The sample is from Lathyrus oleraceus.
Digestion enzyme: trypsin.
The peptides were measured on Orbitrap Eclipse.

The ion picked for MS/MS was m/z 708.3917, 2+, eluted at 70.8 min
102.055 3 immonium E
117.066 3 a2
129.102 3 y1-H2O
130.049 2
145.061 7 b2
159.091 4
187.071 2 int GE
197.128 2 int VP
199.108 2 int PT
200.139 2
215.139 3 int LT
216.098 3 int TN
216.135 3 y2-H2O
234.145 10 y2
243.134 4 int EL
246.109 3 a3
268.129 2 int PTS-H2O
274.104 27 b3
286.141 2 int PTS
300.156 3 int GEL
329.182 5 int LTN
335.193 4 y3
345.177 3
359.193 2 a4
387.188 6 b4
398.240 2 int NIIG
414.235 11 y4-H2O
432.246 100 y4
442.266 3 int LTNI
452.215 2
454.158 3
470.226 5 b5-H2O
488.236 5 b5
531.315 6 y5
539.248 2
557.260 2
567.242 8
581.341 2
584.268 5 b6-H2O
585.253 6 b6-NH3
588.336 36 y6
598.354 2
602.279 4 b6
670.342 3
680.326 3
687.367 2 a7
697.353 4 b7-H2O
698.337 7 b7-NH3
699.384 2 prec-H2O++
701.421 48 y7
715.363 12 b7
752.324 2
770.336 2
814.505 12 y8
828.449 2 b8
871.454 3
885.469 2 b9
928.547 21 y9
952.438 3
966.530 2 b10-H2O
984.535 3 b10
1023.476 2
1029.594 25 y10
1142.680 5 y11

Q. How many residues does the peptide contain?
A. It has 14 residues.

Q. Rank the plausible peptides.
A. SGELTNIIGVPTSK
Probability: 99%

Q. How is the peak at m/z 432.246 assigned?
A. m/z 432.246 = y4; the last 4 residues (PTSK), charge 1+.

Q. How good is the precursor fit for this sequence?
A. +1.5 ppm, based on a calculated m/z of 708.3907.

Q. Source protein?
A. ribose-5-phosphate isomerase (KIW84_030372, A0A9D4XP55, Pisum sativum), residues 102 to 115; it is shared, with other genes numbering 1.